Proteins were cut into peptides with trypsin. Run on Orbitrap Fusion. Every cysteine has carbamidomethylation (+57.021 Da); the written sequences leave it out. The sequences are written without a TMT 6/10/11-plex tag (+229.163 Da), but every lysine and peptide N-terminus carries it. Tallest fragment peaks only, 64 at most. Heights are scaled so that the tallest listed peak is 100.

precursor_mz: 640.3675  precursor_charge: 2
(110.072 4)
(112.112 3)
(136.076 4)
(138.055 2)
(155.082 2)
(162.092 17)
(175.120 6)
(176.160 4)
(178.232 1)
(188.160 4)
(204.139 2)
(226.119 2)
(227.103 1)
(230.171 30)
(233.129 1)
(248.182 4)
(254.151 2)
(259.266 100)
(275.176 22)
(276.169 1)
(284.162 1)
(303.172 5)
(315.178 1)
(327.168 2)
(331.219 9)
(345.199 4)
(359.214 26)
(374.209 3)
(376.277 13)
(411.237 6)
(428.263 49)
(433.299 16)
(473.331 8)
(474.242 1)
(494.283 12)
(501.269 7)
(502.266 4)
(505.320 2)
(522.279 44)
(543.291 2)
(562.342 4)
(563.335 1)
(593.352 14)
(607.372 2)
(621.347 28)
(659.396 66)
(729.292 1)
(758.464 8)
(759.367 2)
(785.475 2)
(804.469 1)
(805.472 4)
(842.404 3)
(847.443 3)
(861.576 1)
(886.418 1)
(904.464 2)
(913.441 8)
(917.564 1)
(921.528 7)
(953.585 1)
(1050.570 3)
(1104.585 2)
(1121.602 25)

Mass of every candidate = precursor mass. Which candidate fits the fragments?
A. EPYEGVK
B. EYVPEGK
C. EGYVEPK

The answer is B, EYVPEGK. The matched b and y ions number 4 for A, 11 for B and 5 for C.

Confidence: 99%
Peak annotations:
136.08 → immonium Y
227.10 → int PE
230.17 → cleaved tag
331.22 → a1
359.21 → b1
376.28 → y1
433.30 → y2
494.28 → a2
522.28 → b2
562.34 → y3
593.35 → a3
621.35 → b3
659.40 → y4
758.46 → y5
847.44 → b5
904.46 → b6
921.53 → y6